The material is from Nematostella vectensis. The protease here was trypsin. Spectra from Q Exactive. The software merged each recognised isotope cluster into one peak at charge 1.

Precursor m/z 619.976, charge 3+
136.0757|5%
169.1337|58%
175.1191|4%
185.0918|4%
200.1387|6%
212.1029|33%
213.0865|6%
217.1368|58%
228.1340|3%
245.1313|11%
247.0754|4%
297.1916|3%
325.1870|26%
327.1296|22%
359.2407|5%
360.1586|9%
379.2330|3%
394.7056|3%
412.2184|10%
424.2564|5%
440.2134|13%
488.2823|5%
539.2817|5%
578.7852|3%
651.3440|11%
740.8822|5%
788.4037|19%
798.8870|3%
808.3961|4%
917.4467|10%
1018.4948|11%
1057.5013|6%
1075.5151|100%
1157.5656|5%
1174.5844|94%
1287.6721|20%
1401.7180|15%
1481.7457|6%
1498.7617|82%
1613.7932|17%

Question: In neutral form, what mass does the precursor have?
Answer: 1856.906 Da, from (m/z − 1.00728) × 3.

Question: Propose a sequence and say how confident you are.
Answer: IMDPNIVGTEHYEIAR
Certainty: secure, 99%

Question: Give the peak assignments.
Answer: y9+ (1075.5151), y10+ (1174.5844), y13+ (1498.7617), a2+ (217.1368), internal PN (212.1029), internal PNI (325.1870), internal DPN (327.1296), y11+ (1287.6721), y6+ (788.4037), y14+ (1613.7932), y12+ (1401.7180), internal DPNI (440.2134), y5+ (651.3440), b2+ (245.1313), y8+ (1018.4948), y7+ (917.4467), b3+ (360.1586), y13-NH3+ (1481.7457), y9-H2O+ (1057.5013), internal NI-CO (200.1387), internal DP (213.0865), y3+ (359.2407), y4+ (488.2823), Imm-Y (136.0757), y13-H2O++ (740.8822), internal PNIV (424.2564), y10-NH3+ (1157.5656), internal DP-CO (185.0918), y1+ (175.1191), internal MD (247.0754), y10-H2O++ (578.7852), y6++ (394.7056), y14-NH3++ (798.8870), internal NI (228.1340)